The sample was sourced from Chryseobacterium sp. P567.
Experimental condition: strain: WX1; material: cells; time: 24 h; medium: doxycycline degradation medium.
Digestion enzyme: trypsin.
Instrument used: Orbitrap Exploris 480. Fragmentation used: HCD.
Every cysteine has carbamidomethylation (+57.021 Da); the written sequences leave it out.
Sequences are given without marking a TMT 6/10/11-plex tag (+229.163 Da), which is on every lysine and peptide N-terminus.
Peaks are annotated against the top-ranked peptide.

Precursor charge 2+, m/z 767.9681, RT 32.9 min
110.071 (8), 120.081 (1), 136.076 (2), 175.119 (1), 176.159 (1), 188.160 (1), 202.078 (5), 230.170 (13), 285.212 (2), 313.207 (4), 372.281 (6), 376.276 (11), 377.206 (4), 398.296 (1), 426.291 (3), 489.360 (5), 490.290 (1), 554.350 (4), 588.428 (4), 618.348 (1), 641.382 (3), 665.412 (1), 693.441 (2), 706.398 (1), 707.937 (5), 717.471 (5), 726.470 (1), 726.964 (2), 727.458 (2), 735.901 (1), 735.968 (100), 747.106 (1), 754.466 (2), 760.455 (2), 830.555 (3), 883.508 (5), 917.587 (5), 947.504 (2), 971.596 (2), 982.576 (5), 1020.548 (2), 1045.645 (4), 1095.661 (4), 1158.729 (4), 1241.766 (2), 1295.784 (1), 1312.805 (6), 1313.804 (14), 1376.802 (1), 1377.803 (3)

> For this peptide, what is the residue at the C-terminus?
Lysine, symbol K.

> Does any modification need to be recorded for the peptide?
Yes, as follows: oxidation on M1.

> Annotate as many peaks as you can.
376.276: y1 | 489.360: y2 | 588.428: y3 | 717.471: y4 | 830.555: y5 | 917.587: y6 | 1045.645: y7 | 1158.729: y8 | 377.206: b1 | 490.290: b2 | 618.348: b3 | 947.504: b6 | 426.291: b2-CH4SO | 554.350: b3-CH4SO | 641.382: b4-CH4SO | 754.466: b5-CH4SO | 883.508: b6-CH4SO | 982.576: b7-CH4SO | 1095.661: b8-CH4SO | 735.968: prec-CH4SO^2+ | 230.170: tag ion

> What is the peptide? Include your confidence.
M(ox)IQSIEVIK - firm, 99%

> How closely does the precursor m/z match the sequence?
The calculated value is m/z 767.9676, and the resulting error is +0.7 ppm.

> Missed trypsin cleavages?
Missed sites: 0.

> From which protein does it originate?
Universal stress protein (EU348_18580, A0A411DRT4, Chryseobacterium indologenes), residues 214 to 222.